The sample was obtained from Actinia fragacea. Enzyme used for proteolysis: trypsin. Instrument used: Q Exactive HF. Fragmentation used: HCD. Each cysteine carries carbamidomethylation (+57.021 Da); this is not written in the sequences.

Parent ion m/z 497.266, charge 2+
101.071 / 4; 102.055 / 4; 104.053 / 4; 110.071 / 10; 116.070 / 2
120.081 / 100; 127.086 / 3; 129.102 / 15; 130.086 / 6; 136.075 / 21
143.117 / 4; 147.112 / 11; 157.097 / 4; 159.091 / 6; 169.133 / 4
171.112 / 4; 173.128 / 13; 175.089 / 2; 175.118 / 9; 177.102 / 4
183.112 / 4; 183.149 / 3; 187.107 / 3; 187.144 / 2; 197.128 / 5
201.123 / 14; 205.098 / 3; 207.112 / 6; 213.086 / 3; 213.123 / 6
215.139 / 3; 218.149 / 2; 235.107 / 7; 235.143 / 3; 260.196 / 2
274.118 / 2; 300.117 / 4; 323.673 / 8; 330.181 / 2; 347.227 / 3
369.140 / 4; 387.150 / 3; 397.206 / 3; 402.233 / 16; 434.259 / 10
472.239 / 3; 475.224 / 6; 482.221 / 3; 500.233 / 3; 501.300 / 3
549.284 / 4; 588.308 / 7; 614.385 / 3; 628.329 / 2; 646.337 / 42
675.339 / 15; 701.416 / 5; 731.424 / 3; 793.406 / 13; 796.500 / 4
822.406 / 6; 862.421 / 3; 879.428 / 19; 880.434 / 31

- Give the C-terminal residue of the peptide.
  It is lysine (K).

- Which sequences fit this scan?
  ISFPDSSLK (firm)

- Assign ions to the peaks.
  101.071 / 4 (unassigned); 102.055 / 4 (unassigned); 104.053 / 4 (unassigned); 110.071 / 10 (unassigned); 116.070 / 2 (unassigned)
120.081 / 100 (imm. F); 127.086 / 3 (unassigned); 129.102 / 15 (y1-H2O); 130.086 / 6 (y1-NH3); 136.075 / 21 (unassigned)
143.117 / 4 (unassigned); 147.112 / 11 (y1); 157.097 / 4 (unassigned); 159.091 / 6 (unassigned); 169.133 / 4 (unassigned)
171.112 / 4 (unassigned); 173.128 / 13 (a2); 175.089 / 2 (unassigned); 175.118 / 9 (unassigned); 177.102 / 4 (unassigned)
183.112 / 4 (b2-H2O); 183.149 / 3 (unassigned); 187.107 / 3 (unassigned); 187.144 / 2 (unassigned); 197.128 / 5 (unassigned)
201.123 / 14 (b2); 205.098 / 3 (unassigned); 207.112 / 6 (internal-SF-CO); 213.086 / 3 (internal-PD); 213.123 / 6 (unassigned)
215.139 / 3 (unassigned); 218.149 / 2 (unassigned); 235.107 / 7 (internal-SF); 235.143 / 3 (unassigned); 260.196 / 2 (y2)
274.118 / 2 (unassigned); 300.117 / 4 (internal-PDS); 323.673 / 8 (y6^2); 330.181 / 2 (b3-H2O); 347.227 / 3 (y3)
369.140 / 4 (unassigned); 387.150 / 3 (internal-PDSS); 397.206 / 3 (y7^2); 402.233 / 16 (unassigned); 434.259 / 10 (y4)
472.239 / 3 (unassigned); 475.224 / 6 (unassigned); 482.221 / 3 (unassigned); 500.233 / 3 (internal-PDSSL); 501.300 / 3 (unassigned)
549.284 / 4 (y5); 588.308 / 7 (unassigned); 614.385 / 3 (unassigned); 628.329 / 2 (y6-H2O); 646.337 / 42 (y6)
675.339 / 15 (unassigned); 701.416 / 5 (unassigned); 731.424 / 3 (unassigned); 793.406 / 13 (y7); 796.500 / 4 (unassigned)
822.406 / 6 (unassigned); 862.421 / 3 (y8-H2O); 879.428 / 19 (unassigned); 880.434 / 31 (y8)

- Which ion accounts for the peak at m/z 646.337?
  Assignment for m/z 646.337: y6, i.e. the last 6 residues (PDSSLK), charge 1+.

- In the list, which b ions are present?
  b2.